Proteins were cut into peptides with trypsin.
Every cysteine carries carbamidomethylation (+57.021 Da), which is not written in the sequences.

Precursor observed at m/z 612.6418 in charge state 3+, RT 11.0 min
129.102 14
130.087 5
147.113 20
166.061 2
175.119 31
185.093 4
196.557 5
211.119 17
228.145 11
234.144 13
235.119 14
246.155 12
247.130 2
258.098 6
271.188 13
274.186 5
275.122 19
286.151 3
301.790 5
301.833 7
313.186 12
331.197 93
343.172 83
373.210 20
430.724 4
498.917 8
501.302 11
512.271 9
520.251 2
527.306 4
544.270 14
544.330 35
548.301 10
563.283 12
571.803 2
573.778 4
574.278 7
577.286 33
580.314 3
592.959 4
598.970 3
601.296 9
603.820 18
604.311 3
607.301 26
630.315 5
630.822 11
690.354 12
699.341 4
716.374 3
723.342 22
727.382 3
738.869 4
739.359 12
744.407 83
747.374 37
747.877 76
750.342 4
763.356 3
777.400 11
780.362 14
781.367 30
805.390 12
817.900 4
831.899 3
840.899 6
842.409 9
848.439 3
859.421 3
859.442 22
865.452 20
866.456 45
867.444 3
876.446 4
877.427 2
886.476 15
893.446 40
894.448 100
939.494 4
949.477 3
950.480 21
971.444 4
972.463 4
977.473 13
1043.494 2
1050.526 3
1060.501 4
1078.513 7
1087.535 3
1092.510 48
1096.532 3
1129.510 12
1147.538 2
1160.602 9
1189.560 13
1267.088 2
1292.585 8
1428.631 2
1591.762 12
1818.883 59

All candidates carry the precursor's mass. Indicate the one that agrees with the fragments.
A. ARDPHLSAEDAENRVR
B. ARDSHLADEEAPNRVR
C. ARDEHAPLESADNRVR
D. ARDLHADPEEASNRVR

ARDPHLSAEDAENRVR, listed as A. Matched b and y ions: 17 for A, 7 for B, 7 for C and 8 for D.

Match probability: 99%
Peak annotations:
175.119	y1
211.119	b2-NH3
228.145	b2
274.186	y2
343.172	b3
527.306	y4-NH3
544.330	y4
573.778	y10++
577.286	b5
630.315	y11++
690.354	b6
727.382	y6-NH3
738.869	y13-NH3++
744.407	y6
747.374	y13++
777.400	b7
842.409	y7-NH3
848.439	b8
859.442	y7
949.477	a9
971.444	y8-NH3
977.473	b9
1092.510	b10
1129.510	y10-NH3
1292.585	b12
1591.762	y14-NH3